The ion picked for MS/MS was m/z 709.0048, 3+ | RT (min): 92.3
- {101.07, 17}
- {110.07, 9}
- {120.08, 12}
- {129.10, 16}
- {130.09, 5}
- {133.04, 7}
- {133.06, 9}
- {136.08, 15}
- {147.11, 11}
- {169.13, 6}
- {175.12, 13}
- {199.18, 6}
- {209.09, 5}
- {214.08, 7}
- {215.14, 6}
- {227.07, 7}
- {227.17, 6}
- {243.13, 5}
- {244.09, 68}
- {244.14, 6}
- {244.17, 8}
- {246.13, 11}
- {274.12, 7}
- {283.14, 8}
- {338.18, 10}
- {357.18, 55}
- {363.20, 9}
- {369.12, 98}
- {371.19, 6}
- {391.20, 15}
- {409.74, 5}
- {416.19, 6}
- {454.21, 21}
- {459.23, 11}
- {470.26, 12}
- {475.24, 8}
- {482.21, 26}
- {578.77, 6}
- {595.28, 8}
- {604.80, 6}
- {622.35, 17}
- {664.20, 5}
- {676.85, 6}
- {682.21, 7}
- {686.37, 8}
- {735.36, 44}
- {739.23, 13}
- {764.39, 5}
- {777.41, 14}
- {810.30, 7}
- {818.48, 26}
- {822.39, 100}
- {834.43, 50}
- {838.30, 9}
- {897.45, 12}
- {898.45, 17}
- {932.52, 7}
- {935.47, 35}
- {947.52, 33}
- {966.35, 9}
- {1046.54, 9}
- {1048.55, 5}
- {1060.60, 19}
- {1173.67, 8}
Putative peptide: SRGDC(triox)DGVQINNPVTFQVK - 40%; other - 60%
Neutral mass: 2123.993 Da
Peak labels: 101.07 immonium Q, 120.08 immonium F, 129.10 y1-H2O, 130.09 y1-NH3, 147.11 y1, 244.14 b2, 409.74 y7²⁺, 416.19 b4, 622.35 y5, 664.20 b6-H2O, 682.21 b6, 739.23 b7, 810.30 a8, 818.48 y7, 838.30 b8, 932.52 y8, 966.35 b9

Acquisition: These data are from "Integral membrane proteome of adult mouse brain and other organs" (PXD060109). The sample was taken from Mus musculus. Sample conditions: genotype: wild type; material: spleen; extract: integral membrane fraction (carbonate-extracted); time: adult. Proteins were proteolysed with trypsin.